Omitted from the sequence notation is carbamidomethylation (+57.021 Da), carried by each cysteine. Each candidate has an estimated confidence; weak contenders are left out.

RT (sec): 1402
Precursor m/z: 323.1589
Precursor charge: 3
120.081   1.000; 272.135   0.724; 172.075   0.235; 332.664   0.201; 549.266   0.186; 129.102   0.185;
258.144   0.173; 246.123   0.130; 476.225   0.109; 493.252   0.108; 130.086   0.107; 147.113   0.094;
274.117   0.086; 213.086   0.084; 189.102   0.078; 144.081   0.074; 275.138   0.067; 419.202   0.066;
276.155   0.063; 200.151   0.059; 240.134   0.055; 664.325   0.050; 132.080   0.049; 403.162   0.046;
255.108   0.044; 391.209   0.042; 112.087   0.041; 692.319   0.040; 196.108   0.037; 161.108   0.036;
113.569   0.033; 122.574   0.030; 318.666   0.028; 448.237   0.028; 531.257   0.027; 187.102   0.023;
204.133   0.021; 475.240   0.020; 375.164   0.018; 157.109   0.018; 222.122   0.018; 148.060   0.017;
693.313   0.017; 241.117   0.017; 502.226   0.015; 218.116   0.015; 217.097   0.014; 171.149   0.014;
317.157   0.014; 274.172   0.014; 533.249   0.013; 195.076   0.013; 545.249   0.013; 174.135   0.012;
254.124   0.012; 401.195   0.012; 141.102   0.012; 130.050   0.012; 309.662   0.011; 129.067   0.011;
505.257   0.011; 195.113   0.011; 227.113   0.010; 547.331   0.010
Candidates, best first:
- RDFGS[Dehydrated]FEK (tentative, 55%)
- RDFGSFE[Dehydrated]K (speculative, 30%)
The peaks do not settle the modification site.
Protein: Superoxide dismutase [Mn], mitochondrial (Sod2, P09671)
Residues: 123-130
Observed mass: 966.455 Da
Assigned peaks for the first candidate: imm R-NH3 at 112.09; imm F at 120.08; y1-H2O at 129.10; y1-NH3 at 130.09; y1 at 147.11; int. S[Dehydrated]F-CO at 189.10; int. S[Dehydrated]F at 217.10; b2-H2O at 254.12; b2-NH3 at 255.11; y2-H2O at 258.14; b2 at 272.14; int. FGS[Dehydrated] at 274.12; y5 2+ at 275.14; y2 at 276.16; precursor-H2O 3+ at 317.16; a3 at 391.21; b3-H2O at 401.20; int. GS[Dehydrated]FE at 403.16; b3 at 419.20; b4 at 476.23; y5-H2O at 531.26; b5 at 545.25; y5 at 549.27; b6 at 692.32

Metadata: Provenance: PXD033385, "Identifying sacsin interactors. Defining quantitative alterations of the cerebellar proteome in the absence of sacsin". The study covers Homo sapiens and Mus musculus. Sample conditions: strain: C57BL/6; material: cerebellum; genotype: wild type; extract: whole tissue lysate (8 M urea); method: Orbitrap Exploris 480. Digestion of the proteins employed trypsin. The spectra were recorded with HCD fragmentation.